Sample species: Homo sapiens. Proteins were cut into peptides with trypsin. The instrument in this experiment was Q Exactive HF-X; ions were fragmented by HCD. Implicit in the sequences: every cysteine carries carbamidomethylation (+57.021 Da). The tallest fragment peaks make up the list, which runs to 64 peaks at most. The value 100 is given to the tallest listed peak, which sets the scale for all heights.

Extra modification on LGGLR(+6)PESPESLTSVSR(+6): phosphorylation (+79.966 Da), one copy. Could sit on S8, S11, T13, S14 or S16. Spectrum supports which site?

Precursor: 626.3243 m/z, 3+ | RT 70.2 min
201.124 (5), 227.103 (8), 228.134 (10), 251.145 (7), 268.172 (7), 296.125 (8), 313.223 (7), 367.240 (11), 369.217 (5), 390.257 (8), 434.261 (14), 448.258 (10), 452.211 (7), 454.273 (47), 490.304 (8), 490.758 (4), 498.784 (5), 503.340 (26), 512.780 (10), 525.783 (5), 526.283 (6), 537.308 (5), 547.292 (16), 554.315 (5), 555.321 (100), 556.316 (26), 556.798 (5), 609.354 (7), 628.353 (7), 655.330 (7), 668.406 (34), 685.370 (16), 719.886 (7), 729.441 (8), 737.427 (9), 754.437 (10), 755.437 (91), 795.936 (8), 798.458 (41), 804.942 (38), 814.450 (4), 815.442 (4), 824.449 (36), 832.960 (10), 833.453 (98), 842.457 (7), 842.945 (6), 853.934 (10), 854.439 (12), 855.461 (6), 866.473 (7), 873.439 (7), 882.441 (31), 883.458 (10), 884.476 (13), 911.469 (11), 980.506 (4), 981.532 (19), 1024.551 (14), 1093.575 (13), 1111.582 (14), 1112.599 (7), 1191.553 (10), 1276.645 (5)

With the modification on S8 there is a fit to y7 at 755.437, y8 at 884.476 and y9 at 981.532; with it on S11 there is not. Judged by y5 at 555.321, y6 at 668.406 and y7 at 755.437, the fit is to S8 and not to T13. Placement on S8 fits y4 at 454.273, y5 at 555.321 and y7 at 755.437; placement on S14 does not. Result: site S8, LGGLR(+6)PES(ph)PESLTSVSR(+6).

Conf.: 99%
Fragment assignments: 201.124 [internal-SL], 227.103 [internal-PE], 228.134 [b3], 251.145 [y2-17], 268.172 [y2], 367.240 [y3], 369.217 [y7-18^2+], 390.257 [internal-GGLR(+6)], 448.258 [b9-98^2+], 454.273 [y4], 503.340 [b5], 512.780 [b10-98^2+], 525.783 [y10-98^2+], 526.283 [y10-98^2+ isotope], 537.308 [y5-18], 555.321 [y5], 668.406 [y6], 719.886 [y13-98^2+], 729.441 [b7], 737.427 [y7-18], 755.437 [y7], 798.458 [b8-98], 804.942 [y15-98^2+], 833.453 [y16-98^2+], 853.934 [y15^2+], 854.439 [y15^2+ isotope], 866.473 [y8-18], 873.439 [y16-18^2+], 882.441 [y16^2+], 884.476 [y8], 981.532 [y9], 1024.551 [b10-98], 1111.582 [b11-98], 1191.553 [b11-18], 1276.645 [y12-98]